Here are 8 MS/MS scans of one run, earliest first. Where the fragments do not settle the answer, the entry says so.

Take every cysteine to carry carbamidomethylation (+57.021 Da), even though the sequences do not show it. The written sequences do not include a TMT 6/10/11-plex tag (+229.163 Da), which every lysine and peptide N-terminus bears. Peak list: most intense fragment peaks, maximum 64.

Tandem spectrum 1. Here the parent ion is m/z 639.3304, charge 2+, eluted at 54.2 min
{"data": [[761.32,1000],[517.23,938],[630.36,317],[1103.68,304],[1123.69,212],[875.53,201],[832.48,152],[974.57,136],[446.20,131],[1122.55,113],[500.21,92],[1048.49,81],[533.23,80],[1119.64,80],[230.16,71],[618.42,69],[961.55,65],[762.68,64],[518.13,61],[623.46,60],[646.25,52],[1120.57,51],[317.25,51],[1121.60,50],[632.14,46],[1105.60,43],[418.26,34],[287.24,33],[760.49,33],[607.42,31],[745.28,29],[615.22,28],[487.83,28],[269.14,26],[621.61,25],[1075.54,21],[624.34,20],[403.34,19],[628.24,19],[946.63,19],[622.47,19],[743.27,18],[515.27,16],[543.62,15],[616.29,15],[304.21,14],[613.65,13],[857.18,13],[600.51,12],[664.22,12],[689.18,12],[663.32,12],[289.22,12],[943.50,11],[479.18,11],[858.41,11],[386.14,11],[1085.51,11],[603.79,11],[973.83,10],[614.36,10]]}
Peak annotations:
- y2-17, 287.24
- b1, 317.25
- a2, 418.26
- b2, 446.20
- y4-17, 500.21
- y4, 517.23
- y4+i, 518.13
- b3, 533.23
- y5-17, 615.22
- y5-17+i, 616.29
- a4, 618.42
- precursor-18(2+), 630.36
- y5, 632.14
- b4, 646.25
- y6, 745.28
- b5, 761.32
- y7, 832.48
- b6, 875.53
- y8, 961.55
- b7, 974.57
- a8, 1075.54
- b8, 1103.68
Sequences that fit: {"SESLDNVQ(deam)R": "99%"}
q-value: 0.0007; Precursor neutral mass: 1276.646 Da; Order taken from the database: none

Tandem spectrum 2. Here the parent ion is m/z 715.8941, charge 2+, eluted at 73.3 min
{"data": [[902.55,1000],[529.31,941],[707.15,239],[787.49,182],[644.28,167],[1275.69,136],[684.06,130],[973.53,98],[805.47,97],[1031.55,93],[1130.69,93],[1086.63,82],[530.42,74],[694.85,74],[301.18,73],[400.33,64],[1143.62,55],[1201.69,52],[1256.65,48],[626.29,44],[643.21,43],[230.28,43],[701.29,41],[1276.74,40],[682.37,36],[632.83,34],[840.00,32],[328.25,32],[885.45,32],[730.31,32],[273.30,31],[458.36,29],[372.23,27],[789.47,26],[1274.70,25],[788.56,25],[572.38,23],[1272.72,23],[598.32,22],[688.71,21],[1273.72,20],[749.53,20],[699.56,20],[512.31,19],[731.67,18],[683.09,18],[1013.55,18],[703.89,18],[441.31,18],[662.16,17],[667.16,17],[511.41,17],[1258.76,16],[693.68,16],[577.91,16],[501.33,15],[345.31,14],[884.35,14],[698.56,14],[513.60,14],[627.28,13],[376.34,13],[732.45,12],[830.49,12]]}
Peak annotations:
- a1, 273.30
- b1, 301.18
- y3-17, 328.25
- y3, 345.31
- a2, 372.23
- b2, 400.33
- y4, 458.36
- a3, 501.33
- b3 or y5, 529.31
- b4-17, 626.29
- b4-17+i, 627.28
- y6, 644.28
- y7, 701.29
- precursor-18(2+), 707.15
- b5, 730.31
- b6, 787.49
- y9, 902.55
- b8, 973.53
- y10-18, 1013.55
- y10, 1031.55
- b9, 1086.63
- y11, 1130.69
- b10, 1143.62
- b11, 1256.65
Sequences that fit: {"AVENSGN(deam)AIGIR": "70%", "AVEN(deam)SGNAIGIR": "10%"}
These differ only in where the modification sits.
Precursor neutral mass: 1429.774 Da

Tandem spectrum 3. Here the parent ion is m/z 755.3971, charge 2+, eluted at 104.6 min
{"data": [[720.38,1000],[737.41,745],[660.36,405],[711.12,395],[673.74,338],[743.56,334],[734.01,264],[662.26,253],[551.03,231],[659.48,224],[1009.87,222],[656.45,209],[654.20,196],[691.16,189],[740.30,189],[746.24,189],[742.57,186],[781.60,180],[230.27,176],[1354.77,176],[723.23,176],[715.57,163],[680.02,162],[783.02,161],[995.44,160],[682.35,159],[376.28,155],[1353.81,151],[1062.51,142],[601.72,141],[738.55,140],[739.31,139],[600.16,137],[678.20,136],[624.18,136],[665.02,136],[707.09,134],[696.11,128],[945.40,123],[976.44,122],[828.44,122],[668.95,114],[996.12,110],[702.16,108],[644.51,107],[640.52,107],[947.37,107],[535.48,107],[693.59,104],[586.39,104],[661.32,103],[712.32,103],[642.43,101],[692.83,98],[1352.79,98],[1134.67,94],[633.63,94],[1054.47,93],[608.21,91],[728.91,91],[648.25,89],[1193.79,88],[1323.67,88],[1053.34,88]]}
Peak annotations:
- y1, 376.28
- b4, 682.35
- precursor-18(2+), 746.24
- y5, 828.44
- b6, 976.44
- y7, 1062.51
- b8, 1134.67
- y8, 1193.79
Sequences that fit: {"SMFSYMASK": "80%"}
Precursor neutral mass: 1508.780 Da

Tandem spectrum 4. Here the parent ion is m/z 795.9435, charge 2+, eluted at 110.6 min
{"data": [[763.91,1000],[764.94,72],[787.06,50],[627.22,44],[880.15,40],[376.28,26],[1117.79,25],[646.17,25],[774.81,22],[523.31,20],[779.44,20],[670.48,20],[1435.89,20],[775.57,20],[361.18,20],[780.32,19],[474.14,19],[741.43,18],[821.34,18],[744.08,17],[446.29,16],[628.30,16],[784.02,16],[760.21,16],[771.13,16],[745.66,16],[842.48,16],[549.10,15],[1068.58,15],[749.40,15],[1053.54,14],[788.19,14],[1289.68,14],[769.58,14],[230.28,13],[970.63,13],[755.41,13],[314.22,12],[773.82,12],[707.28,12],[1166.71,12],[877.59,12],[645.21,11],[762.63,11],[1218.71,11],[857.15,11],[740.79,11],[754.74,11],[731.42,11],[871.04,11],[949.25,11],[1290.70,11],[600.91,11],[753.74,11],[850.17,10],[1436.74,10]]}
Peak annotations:
- y1, 376.28
- y2, 523.31
- y3, 670.48
- precursor-18(2+), 787.06
Sequences that fit: {"MIM(ox)QTAFFK": "90%"}
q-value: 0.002; Precursor neutral mass: 1589.872 Da; Order taken from the database: M1-A6

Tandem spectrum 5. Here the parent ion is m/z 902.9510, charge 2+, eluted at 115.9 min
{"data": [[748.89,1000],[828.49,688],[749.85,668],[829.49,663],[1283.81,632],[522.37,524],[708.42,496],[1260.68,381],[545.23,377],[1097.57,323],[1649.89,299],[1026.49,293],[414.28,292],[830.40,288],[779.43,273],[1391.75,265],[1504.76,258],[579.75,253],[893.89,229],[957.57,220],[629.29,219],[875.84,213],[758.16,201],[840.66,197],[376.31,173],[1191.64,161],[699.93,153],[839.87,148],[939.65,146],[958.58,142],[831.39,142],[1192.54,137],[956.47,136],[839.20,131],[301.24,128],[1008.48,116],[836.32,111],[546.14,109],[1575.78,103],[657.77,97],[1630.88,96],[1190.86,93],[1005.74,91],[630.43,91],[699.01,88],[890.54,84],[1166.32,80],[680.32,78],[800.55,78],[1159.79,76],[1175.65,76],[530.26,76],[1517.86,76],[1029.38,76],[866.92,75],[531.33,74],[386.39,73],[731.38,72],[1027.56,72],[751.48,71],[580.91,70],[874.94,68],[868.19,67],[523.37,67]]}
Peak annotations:
- b1, 301.24
- a2, 386.39
- b2, 414.28
- y4, 522.37
- y4+i, 523.37
- b3, 545.23
- b3+i, 546.14
- a4, 680.32
- b4, 708.42
- a5, 751.48
- b5, 779.43
- b6, 836.32
- precursor-18(2+), 893.89
- b8 or y9-18, 1008.48
- y9, 1026.49
- y9+i, 1027.56
- y10, 1097.57
- y11, 1260.68
- b10, 1283.81
- y12, 1391.75
- y13, 1504.76
- b12, 1517.86
- b13, 1630.88
Sequences that fit: {"ALMYAGTACDSFLR": "99%"}
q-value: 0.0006; Precursor neutral mass: 1803.887 Da; Order taken from the database: T7-D10, S11-F12

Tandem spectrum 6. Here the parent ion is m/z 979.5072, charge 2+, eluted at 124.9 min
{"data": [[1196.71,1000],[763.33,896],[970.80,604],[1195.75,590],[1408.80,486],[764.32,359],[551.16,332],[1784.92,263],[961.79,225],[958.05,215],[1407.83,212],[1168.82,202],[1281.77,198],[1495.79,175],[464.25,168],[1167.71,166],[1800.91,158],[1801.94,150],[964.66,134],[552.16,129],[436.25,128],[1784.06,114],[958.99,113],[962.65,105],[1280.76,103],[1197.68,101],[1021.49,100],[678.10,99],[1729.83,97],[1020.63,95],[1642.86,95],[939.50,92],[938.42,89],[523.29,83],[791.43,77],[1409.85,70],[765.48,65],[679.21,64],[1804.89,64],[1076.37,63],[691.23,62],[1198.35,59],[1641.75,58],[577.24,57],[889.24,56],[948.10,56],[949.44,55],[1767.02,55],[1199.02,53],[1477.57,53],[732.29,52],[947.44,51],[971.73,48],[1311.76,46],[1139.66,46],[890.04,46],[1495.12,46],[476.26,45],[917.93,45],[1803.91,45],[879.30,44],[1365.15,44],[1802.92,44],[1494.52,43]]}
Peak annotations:
- a2, 436.25
- b2, 464.25
- y4, 476.26
- a3, 523.29
- b3, 551.16
- b3+i, 552.16
- y5, 577.24
- b5, 763.33
- b5+i, 764.32
- y7, 791.43
- y8, 938.42
- precursor-18(2+), 970.80
- b8, 1020.63
- a9, 1139.66
- b9, 1167.71
- y11, 1195.75
- b10, 1280.76
- y13, 1407.83
- y15, 1641.75
- b15, 1784.06
Sequences that fit: {"SFSPDGSLFITTSVDR": "99%"}
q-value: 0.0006; Precursor neutral mass: 1957.000 Da; Order taken from the database: P4-D5, G6-L8, S13-D15

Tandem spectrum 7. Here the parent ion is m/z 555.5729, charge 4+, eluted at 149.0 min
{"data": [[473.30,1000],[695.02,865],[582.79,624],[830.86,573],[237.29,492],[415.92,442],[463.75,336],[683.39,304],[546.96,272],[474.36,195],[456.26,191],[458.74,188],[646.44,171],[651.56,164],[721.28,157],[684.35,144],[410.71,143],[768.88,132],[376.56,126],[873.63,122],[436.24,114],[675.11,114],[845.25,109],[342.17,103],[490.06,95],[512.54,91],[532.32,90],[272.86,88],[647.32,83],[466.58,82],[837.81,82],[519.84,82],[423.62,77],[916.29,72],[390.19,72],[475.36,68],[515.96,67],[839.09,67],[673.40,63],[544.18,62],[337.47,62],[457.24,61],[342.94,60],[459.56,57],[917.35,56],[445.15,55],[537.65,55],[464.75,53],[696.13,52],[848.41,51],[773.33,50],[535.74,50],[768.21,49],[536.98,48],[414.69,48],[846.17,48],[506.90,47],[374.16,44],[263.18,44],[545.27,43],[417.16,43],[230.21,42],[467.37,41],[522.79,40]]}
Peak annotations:
- y2(2+), 237.29
- y3(2+), 272.86
- y5(2+), 410.71
- b5(2+), 415.92
- b2 or y2-17, 456.26
- y2, 473.30
- y2+i, 474.36
- y9(2+), 646.44
- b9(2+), 651.56
- y4, 673.40
- b4, 683.39
- b4+i, 684.35
- y10(2+), 695.02
- y11(2+), 768.88
- b12(2+), 837.81
Sequences that fit: {"LLVQFPPNYPFEAPK picked at isotope +1": "99%"}
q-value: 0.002; Precursor neutral mass: 2218.262 Da (M+1 peak); Order taken from the database: L1-Q4, P7-Y9, P14-K15

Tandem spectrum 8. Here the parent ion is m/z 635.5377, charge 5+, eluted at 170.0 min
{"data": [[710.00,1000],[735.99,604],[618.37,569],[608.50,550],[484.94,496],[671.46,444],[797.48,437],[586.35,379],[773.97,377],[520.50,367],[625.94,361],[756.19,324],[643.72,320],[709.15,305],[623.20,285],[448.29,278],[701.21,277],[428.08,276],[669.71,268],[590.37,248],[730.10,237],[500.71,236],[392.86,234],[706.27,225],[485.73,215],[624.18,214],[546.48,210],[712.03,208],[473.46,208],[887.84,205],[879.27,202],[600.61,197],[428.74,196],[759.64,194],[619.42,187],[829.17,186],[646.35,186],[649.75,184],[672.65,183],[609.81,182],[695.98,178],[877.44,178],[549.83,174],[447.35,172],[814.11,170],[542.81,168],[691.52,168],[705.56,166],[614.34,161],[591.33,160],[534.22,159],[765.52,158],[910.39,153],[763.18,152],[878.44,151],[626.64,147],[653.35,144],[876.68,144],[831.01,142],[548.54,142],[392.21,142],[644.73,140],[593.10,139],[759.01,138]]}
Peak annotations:
- y2, 447.35
- y3, 546.48
- y9(2+), 608.50
- y15(3+), 625.94
- b5, 671.46
- b5+i, 672.65
- y18(3+), 735.99
- b13-18(2+), 756.19
- b14(2+), 829.17
Sequences that fit: {"GEAIALAIAQMTEQVMATCDHGVVAK picked at isotope +1": "98%"}
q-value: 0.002; Precursor neutral mass: 3172.652 Da (M+1 peak); Order taken from the database: G1-A5, L6-I8, A9-M11, T12-Q14, V15-A17, T18-V23, A25-K26

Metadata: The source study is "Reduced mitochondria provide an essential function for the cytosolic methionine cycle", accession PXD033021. In terms of species, the sample is from Paratrimastix pyriformis. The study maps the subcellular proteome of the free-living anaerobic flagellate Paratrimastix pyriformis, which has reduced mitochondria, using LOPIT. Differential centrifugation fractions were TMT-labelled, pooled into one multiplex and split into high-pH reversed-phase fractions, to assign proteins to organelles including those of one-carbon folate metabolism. Conditions of this sample: material: cells; tmt channels: differential centrifugation subcellular fractions (LOPIT). Digested with trypsin. Run on Orbitrap Fusion, fragmented with CID. Fragment m/z values are accurate only to about 0.5.